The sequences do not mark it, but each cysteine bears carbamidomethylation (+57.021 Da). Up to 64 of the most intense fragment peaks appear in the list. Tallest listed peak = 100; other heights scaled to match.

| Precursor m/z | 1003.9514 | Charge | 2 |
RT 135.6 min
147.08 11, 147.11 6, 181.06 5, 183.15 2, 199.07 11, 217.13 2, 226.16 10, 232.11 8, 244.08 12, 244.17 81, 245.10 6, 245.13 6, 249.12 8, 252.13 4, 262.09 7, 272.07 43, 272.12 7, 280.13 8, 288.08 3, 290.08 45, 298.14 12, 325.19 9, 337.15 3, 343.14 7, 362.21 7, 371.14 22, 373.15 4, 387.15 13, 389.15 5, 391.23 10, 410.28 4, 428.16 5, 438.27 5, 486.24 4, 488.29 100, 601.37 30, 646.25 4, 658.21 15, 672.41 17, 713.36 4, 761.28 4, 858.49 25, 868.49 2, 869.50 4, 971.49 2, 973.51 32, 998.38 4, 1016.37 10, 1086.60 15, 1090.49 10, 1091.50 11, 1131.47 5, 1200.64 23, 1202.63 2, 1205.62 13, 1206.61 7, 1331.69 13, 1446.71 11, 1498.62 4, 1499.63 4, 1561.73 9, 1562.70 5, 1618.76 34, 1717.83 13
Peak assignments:
  147.11 y1
  217.13 int. PF-CO
  226.16 y2-H2O
  244.17 y2
  245.13 int. PF
  262.09 a2
  272.07 b2-H2O
  272.12 int. VGD
  288.08 int. GDD
  290.08 b2
  371.14 b3-H2O
  387.15 int. VGDD
  389.15 b3
  391.23 y3
  428.16 b4-H2O
  486.24 int. IDWA
  488.29 y4
  601.37 y5
  658.21 b6-H2O
  672.41 y6
  858.49 y7
  973.51 y8
  1016.37 b9-H2O
  1086.60 y9
  1200.64 y10
  1331.69 y11
  1446.71 y12
  1561.73 y13
  1618.76 y14
  1717.83 y15
Call: ECVGDDMNIDWALPFPK - 99%
Formula: C89H131N21O28S2
Calculated mass: 2005.8914 Da
Precursor error: -1.6 ppm
Matched intensity: 74%
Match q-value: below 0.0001
Source protein: RNA signal recognition particle (ybaA, Q6MH99)
Observed mass: 2005.888 Da

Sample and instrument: Sample details: organism: Bdellovibrio bacteriovorus; material: cells; extract: whole cell extract; method: Q Exactive, HCD, 120 min gradient. Peptides were generated by digestion with trypsin. For these spectra the fragmentation method was HCD.